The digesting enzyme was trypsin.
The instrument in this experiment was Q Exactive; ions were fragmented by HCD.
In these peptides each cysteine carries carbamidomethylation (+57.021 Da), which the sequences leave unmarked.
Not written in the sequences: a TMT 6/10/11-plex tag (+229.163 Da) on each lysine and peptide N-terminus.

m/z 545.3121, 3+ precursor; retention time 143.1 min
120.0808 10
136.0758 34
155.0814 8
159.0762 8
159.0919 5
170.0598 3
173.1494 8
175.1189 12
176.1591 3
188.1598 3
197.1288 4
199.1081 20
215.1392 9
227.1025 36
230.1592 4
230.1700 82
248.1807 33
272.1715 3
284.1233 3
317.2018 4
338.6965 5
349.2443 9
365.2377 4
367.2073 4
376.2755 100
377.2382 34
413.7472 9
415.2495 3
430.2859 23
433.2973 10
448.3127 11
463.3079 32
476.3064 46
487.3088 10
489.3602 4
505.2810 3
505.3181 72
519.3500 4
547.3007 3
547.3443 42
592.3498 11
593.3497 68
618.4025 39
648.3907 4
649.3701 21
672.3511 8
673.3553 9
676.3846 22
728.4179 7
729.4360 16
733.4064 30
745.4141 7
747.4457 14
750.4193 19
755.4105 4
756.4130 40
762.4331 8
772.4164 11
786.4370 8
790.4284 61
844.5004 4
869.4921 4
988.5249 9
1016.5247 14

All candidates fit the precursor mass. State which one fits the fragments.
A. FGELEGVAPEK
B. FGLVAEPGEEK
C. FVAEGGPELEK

FVAEGGPELEK, candidate C.

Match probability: 99%
Peak annotations: 120.0808 is immonium F | 155.0814 is internal GP | 199.1081 is internal PE-CO | 227.1025 is internal PE | 230.1700 is cleaved tag | 284.1233 is internal GPE | 349.2443 is a1 | 376.2755 is y1 | 377.2382 is b1 | 413.7472 is y5-H2O++ | 448.3127 is a2 | 476.3064 is b2 | 487.3088 is y2-H2O | 505.3181 is y2 | 519.3500 is a3 | 547.3443 is b3 | 618.4025 is y3 | 648.3907 is a4 | 676.3846 is b4 | 729.4360 is y4-H2O | 733.4064 is b5 | 747.4457 is y4 | 762.4331 is a6 | 772.4164 is b6-H2O | 790.4284 is b6 | 844.5004 is y5 | 988.5249 is a8 | 1016.5247 is b8